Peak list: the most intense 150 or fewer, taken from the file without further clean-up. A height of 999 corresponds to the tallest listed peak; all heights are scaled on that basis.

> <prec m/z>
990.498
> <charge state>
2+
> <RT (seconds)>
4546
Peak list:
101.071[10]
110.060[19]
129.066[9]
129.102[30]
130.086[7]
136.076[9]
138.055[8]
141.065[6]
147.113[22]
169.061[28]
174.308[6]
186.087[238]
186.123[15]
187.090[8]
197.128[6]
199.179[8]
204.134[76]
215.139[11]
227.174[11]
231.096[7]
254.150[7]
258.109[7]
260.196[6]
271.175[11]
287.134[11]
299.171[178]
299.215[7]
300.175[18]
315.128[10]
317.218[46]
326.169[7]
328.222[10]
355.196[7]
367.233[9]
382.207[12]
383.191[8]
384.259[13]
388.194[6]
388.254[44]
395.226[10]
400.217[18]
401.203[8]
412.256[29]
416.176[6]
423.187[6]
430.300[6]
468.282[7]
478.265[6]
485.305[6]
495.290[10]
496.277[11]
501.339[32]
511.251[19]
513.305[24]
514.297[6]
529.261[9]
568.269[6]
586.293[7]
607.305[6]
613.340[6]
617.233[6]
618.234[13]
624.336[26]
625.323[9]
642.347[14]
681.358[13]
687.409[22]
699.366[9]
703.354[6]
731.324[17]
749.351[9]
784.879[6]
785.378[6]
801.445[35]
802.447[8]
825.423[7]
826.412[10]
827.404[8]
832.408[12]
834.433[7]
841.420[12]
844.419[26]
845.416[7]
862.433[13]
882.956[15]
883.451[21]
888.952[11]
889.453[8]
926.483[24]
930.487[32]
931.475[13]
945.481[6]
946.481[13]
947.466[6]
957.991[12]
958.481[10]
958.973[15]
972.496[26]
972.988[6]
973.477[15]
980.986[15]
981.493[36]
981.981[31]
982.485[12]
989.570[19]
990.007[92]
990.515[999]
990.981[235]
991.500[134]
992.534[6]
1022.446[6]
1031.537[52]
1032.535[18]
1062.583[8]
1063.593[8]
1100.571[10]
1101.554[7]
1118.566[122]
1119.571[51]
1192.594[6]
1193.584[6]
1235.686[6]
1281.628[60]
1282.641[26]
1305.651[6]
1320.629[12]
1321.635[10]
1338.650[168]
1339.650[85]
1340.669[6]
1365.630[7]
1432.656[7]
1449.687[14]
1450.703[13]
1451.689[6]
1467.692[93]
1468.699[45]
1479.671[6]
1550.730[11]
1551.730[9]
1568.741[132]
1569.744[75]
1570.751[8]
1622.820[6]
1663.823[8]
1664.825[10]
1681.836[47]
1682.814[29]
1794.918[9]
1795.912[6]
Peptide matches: {"GQILTEGYSTENGELALGK": 0.99}
Theoretical neutral mass: 1978.9848 Da | Bond coverage: 16 of 18 | Species: Bacteroides intestinalis | Observed mass: 1978.981 Da
Labelled peaks: Imm-Q = 101.071; y1-H2O = 129.102; y1-NH3 = 130.086; Imm-Y = 136.076; y1 = 147.113; b2-NH3 = 169.061; b2 = 186.087; y2-H2O = 186.123; b2 iso1 = 187.090; int(LT-H2O) = 197.128; int(IL-CO) = 199.179; y2 = 204.134; int(LT) = 215.139; int(IL) = 227.174; int(TE) = 231.096; a3 = 271.175; b3 = 299.171; b3 iso1 = 300.175; y3 = 317.218; int(ILT) = 328.222; a4 = 384.259; y4 = 388.254; b4-NH3 = 395.226; int(LTEG) = 401.203; b4 = 412.256; a5 = 485.305; b5-H2O = 495.290; b5-NH3 = 496.277; y5 = 501.339; b5 = 513.305; b6-H2O = 624.336; b6-NH3 = 625.323; b6 = 642.347; b7-H2O = 681.358; y7 = 687.409; b7 = 699.366; y15++ = 784.879; y15++ iso1 = 785.378; y8 = 801.445; y8 iso1 = 802.447; y16-H2O++ = 832.408; a8 = 834.433; y16++ = 841.420; b8-H2O = 844.419; b8-H2O iso1 = 845.416; b8 = 862.433; y17-H2O++ = 888.952; y17-H2O++ iso1 = 889.453; y9 = 930.487; precursor-H2O++ = 981.493; precursor-NH3++ = 981.981; precursor-NH3++ iso1 = 982.485; y10 = 1031.537; y10 iso1 = 1032.535; y11 = 1118.566; y11 iso1 = 1119.571; y12 = 1281.628; y12 iso1 = 1282.641; y13-H2O = 1320.629; y13-H2O iso1 = 1321.635; y13 = 1338.650; y13 iso1 = 1339.650; y14-H2O = 1449.687; y14-H2O iso1 = 1450.703; y14 = 1467.692; y14 iso1 = 1468.699; y15-H2O = 1550.730; y15-H2O iso1 = 1551.730; y15 = 1568.741; y15 iso1 = 1569.744; y15 iso2 = 1570.751; y16-H2O = 1663.823; y16-H2O iso1 = 1664.825; y16 = 1681.836; y17 = 1794.918; y17 iso1 = 1795.912

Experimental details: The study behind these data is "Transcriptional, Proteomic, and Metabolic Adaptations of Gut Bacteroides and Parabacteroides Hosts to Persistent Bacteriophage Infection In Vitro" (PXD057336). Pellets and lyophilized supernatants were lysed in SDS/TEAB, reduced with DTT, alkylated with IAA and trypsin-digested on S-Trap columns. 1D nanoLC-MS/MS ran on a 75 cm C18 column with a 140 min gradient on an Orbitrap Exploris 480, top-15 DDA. Protein cleavage by trypsin. Setup: Orbitrap Exploris 480, HCD.